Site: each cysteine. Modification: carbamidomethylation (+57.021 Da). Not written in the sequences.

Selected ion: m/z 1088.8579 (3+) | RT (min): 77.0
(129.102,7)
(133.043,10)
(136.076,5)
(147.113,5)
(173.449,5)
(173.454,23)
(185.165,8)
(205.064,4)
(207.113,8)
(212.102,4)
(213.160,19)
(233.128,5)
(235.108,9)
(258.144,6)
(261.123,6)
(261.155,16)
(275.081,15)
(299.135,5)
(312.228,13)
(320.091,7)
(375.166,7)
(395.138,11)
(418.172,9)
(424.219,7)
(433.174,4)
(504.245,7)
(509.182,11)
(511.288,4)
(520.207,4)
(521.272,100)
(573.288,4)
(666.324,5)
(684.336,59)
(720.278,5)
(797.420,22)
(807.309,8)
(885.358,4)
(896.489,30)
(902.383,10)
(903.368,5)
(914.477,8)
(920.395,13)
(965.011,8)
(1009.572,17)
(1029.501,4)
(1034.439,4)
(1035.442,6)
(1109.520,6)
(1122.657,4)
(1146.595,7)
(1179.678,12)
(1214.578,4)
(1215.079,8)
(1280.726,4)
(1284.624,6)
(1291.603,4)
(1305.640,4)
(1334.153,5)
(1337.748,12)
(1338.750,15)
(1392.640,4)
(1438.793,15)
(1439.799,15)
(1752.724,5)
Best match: SFCNPNSINSSSLM[Oxidation]GDVTGTGLIVIYPYNK
How sure: 0.99
Modifications: oxidation on M14 | Theoretical neutral mass: 3263.5479 Da | Explained intensity: 78% | Backbone bonds with an ion: 20 of 29 | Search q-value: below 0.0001 | Taxon: Sulfurospirillum multivorans | Precursor neutral mass: 3263.552 Da
Assigned peaks: 147.113 (y1) | 261.155 (y2) | 424.219 (y3) | 521.272 (y4) | 684.336 (y5) | 797.420 (y6) | 896.489 (y7) | 1009.572 (y8) | 1122.657 (y9) | 1179.678 (y10) | 1280.726 (y11) | 1337.748 (y12) | 1438.793 (y13) | 235.108 (b2) | 395.138 (b3) | 509.182 (b4) | 720.278 (b6) | 807.309 (b7) | 920.395 (b8) | 1034.439 (b9) | 129.102 (y1-H2O) | 504.245 (y4-NH3) | 902.383 (b8-H2O) | 903.368 (b8-NH3) | 207.113 (a2) | 185.165 (internal IV-CO) | 205.064 (internal M[Oxidation]G) | 212.102 (internal NP) | 213.160 (internal IV) | 233.128 (internal YP-CO) | 258.144 (internal VTG) | 261.123 (internal YP) | 275.081 (internal CN) | 299.135 (internal PNS) | 320.091 (internal M[Oxidation]GD) | 375.166 (internal PYN) | 433.174 (internal LM[Oxidation]GD) | 133.043 (C(cam) immonium) | 136.076 (Y immonium) | 1338.750 (y12 iso1) | 1439.799 (y13 iso1)

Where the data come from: Organisms in this study: Sulfurospirillum multivorans and Sulfurospirillum cavolei NBRC 109482. The sample: material: cells; extract: crude extract, short SDS gel cleanup. The peptides result from digestion with trypsin. Instrument = Orbitrap Fusion; fragmentation = HCD.